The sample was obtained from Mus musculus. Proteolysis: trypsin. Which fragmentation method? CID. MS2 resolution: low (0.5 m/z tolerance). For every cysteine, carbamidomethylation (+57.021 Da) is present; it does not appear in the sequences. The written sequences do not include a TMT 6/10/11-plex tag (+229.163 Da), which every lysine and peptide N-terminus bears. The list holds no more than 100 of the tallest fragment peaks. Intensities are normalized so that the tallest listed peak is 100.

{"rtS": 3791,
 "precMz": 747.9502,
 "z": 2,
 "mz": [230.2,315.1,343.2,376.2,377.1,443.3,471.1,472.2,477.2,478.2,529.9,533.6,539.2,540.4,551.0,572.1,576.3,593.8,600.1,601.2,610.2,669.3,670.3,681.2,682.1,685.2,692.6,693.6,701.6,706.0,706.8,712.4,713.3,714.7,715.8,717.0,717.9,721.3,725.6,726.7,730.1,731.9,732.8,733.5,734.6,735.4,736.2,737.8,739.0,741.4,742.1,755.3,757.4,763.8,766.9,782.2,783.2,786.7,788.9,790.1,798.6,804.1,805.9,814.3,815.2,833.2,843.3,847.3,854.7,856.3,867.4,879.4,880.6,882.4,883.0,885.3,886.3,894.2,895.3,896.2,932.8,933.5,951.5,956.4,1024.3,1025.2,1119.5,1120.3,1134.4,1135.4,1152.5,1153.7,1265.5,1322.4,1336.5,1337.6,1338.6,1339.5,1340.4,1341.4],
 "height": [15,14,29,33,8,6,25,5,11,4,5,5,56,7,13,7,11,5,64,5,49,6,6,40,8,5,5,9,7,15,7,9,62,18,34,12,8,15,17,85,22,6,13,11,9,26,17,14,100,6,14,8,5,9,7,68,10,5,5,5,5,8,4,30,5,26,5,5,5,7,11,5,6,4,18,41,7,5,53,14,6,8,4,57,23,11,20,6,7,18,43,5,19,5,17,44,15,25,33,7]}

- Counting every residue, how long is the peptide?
  9 amino acid residues.

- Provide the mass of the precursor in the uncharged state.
  Applying (m/z − 1.00728) × 2 yields 1493.886 Da.

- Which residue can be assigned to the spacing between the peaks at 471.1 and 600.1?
  For a gap of 129.0, the match is glutamate (E), with residue mass 129.0.

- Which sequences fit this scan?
  LQELTAAYK
Match confidence: firm, 99%

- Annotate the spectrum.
  315.1 is a(1), 376.2 is y(1), 377.1 is y(1) M+1, 471.1 is b(2), 472.2 is b(2) M+1, 539.2 is y(2), 540.4 is y(2) M+1, 600.1 is b(3), 601.2 is b(3) M+1, 610.2 is y(3), 681.2 is y(4), 682.1 is y(4) M+1, 713.3 is b(4), 739.0 is prec-H2O 2+, 782.2 is y(5), 783.2 is y(5) M+1, 814.3 is b(5), 815.2 is b(5) M+1, 867.4 is b(6)-H2O, 885.3 is b(6), 886.3 is b(6) M+1, 895.3 is y(6), 896.2 is y(6) M+1, 956.4 is b(7), 1024.3 is y(7), 1025.2 is y(7) M+1, 1119.5 is b(8), 1120.3 is b(8) M+1, 1134.4 is y(8)-H2O, 1135.4 is y(8)-NH3, 1152.5 is y(8), 1153.7 is y(8) M+1

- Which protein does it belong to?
  mRNA (2'-O-methyladenosine-N(6)-)-methyltransferase (Pcif1, P59114), residues 659 to 667.